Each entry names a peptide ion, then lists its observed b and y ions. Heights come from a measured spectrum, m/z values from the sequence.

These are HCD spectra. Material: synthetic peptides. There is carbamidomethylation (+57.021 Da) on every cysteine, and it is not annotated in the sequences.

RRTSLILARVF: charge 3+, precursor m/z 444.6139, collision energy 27
157.108 92 b2++
166.086 743 y1+
207.632 90 b3++
251.148 156 b4++
265.155 75 y2+
303.192 117 y5++
307.690 187 b5++
359.734 49 y6++
364.232 246 b6++
420.774 295 b7++
456.293 144 b8++
492.293 657 y4+
501.289 23 b4+
605.377 999 y5+
614.373 37 b5+
718.461 264 y6+
831.545 77 y7+
918.577 77 y8+

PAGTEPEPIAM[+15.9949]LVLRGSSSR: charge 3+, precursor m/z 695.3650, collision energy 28
169.097 177 b2+
175.119 29 y1+
226.119 119 b3+
327.166 105 b4+
456.209 342 b5+
493.237 16 y5+
596.827 15 y11++
682.304 28 b7+
701.895 156 y13++
766.417 43 y14++
814.943 999 y15++
879.464 172 y16++
929.988 80 y17++
958.499 326 y18++
994.018 164 y19++

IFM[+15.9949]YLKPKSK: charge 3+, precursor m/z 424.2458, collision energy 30
147.113 149 y1+
234.145 68 y2+
261.160 49 b2+
408.195 32 b3+
432.271 66 y7++
459.293 189 y4+
505.789 324 y8++
571.258 39 b4+
579.323 999 y9++
587.388 65 y5+
700.472 31 y6+
863.535 152 y7+

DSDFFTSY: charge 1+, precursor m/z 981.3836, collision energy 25
182.081 48 y1+
203.066 61 b2+
269.113 276 y2+
318.093 797 b3+
370.161 171 y3+
465.162 999 b4+
517.229 247 y4+
612.230 678 b5+
664.298 42 y5+
713.278 488 b6+
779.325 6 y6+
800.310 130 b7+

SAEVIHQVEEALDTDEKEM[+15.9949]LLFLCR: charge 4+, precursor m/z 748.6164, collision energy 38
159.076 579 b2+
175.119 517 y1+
288.119 410 b3+
335.150 247 y2+
383.198 122 b7++
387.187 145 b4+
448.234 488 y3+
500.271 101 b5+
595.302 999 y4+
613.325 293 y9++
637.330 140 b6+
708.386 685 y5+
765.389 417 b7+
821.470 372 y6+
864.457 252 b8+
968.506 318 y7+
993.500 243 b9+
1097.548 290 y8+
1122.543 304 b10+
1193.580 281 b11+

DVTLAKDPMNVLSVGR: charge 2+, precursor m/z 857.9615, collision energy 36
175.119 36 y1+
215.103 152 b2+
232.140 31 y2+
316.150 240 b3+
331.209 16 y3+
418.241 50 y4+
429.234 50 b4+
486.768 16 y9++
500.271 23 b5+
531.325 52 y5+
544.282 6 y10++
608.329 29 y11++
630.393 27 y6+
643.848 9 y12++
700.390 7 y13++
743.393 41 b7+
744.436 43 y7+
750.914 9 y14++
875.477 27 y8+
972.530 999 y9+
1087.556 215 y10+
1215.651 117 y11+
1286.688 125 y12+
1399.773 26 y13+

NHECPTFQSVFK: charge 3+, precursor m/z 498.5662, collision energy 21
147.113 103 y1+
197.128 50 y3++
252.109 60 b2+
271.095 34 b4++
294.181 111 y2+
304.674 51 y5++
319.621 44 b5++
370.145 684 b6++
378.208 205 y6++
381.152 45 b3+
393.250 46 y3+
443.679 44 b7++
477.258 256 y8++
480.282 408 y4+
507.709 53 b8++
541.182 524 b4+
551.225 51 b9++
608.340 607 y5+
690.324 36 y11++
739.283 280 b6+
755.409 999 y6+
856.456 132 y7+
886.351 83 b7+
953.509 30 y8+
1014.410 18 b8+

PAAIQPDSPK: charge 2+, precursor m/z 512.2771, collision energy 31
147.113 150 y1+
169.097 819 b2+
240.134 796 b3+
244.166 274 y2+
331.198 246 y3+
353.218 250 b4+
481.277 162 b5+
543.277 844 y5+
671.336 387 y6+
693.357 74 b7+
780.389 65 b8+
784.420 430 y7+
855.457 999 y8+
926.494 719 y9+

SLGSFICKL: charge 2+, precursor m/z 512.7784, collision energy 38
132.102 652 y1+
201.123 717 b2+
258.145 166 b3+
260.197 645 y2+
420.228 999 y3+
533.312 270 y4+
680.380 140 y5+
767.412 75 y6+
824.433 535 y7+
893.455 42 b8+

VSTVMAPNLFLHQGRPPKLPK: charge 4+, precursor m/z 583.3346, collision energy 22
147.113 19 y1+
187.108 128 b2+
288.155 25 b3+
387.224 37 b4+
518.264 21 b5+
581.346 313 y15+++
583.647 999 b16+++
589.301 29 b6+
605.025 223 y16+++
648.705 535 y17+++
681.728 149 y18+++
715.410 262 y19+++
744.421 165 y20+++
871.515 96 y15++
907.033 32 y16++
972.554 55 y17++